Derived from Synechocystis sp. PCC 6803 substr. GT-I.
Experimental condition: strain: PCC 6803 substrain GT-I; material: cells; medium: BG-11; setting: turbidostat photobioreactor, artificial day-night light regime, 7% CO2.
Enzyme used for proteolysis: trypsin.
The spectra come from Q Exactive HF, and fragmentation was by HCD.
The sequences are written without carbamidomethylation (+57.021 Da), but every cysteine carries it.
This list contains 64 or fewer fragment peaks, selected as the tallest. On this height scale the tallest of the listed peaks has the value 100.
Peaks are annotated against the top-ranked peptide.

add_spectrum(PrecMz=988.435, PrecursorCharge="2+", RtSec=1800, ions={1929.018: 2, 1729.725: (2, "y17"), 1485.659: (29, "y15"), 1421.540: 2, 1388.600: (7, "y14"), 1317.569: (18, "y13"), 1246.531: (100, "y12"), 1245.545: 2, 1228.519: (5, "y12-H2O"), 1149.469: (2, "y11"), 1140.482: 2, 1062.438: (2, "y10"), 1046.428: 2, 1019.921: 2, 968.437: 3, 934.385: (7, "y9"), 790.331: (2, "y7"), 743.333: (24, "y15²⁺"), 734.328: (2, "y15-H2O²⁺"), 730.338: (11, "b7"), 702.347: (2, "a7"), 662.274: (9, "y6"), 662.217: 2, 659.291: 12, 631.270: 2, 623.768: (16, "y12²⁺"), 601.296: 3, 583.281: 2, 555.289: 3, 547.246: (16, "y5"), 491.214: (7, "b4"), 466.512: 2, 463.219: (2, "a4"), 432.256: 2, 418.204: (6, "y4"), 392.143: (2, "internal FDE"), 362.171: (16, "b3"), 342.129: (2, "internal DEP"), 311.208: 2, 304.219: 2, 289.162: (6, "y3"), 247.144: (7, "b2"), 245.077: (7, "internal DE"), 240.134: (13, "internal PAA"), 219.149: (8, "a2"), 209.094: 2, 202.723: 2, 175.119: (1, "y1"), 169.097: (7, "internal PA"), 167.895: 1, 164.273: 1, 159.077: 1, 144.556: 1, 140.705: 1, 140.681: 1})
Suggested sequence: VFDEPAAPSQGSQN[+0.9840]EEGGR
ID confidence: confident
Elemental formula: C81H122N24O34; Monoisotopic mass: 1974.8555 Da; Cleavages seen: 15 of 18; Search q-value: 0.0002; Species: Synechocystis sp.; Precursor neutral mass: 1974.855 Da; Residues whose order the peaks leave open: V1-F2, G11-S12